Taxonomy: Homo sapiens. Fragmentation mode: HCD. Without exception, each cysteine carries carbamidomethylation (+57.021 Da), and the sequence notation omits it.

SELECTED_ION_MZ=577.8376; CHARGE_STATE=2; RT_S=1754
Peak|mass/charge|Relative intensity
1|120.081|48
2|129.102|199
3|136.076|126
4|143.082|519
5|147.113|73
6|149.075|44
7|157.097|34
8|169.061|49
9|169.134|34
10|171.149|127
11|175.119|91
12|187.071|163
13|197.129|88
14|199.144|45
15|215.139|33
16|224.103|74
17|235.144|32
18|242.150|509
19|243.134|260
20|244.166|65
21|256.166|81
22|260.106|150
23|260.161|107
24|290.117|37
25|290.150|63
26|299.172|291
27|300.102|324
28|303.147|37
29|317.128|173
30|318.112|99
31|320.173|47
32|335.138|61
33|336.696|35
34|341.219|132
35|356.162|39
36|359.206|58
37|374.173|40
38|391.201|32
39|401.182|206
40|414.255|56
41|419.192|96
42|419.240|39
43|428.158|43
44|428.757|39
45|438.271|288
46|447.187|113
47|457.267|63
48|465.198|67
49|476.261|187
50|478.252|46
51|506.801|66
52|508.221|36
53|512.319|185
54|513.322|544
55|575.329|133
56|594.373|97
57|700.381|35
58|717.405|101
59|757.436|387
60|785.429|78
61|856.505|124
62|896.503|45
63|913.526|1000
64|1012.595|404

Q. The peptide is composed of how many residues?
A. Its length is 10 residues.

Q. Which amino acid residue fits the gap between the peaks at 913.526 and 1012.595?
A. Here the gap is 99.069, a match for valine (V) with its residue mass of 99.068.

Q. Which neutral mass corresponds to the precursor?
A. M = (m/z − 1.00728) × 2 = 1153.661 Da.

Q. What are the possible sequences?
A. (+43.01)-VVGVYRPPPK [confident]

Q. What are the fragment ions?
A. y8+ = 913.53 | b1+ = 143.08 | b2+ = 242.15 | y9+ = 1012.60 | y6+ = 757.44 | b3+ = 299.17 | y4+ = 438.27 | y1-H2O+ = 129.10 | internal GVYR = 476.26 | y3+ = 341.22 | imm(Y) = 136.08 | y7+ = 856.51 | b6+ = 717.41 | y5+ = 594.37 | internal VGV = 256.17 | y1+ = 147.11 | y9++ = 506.80 | y2+ = 244.17 | y8++ = 457.27 | b6++ = 359.21 | internal YR = 320.17 | y8-NH3+ = 896.50 | internal VYR = 419.24 | y7++ = 428.76 | b6-NH3+ = 700.38 | internal VG = 157.10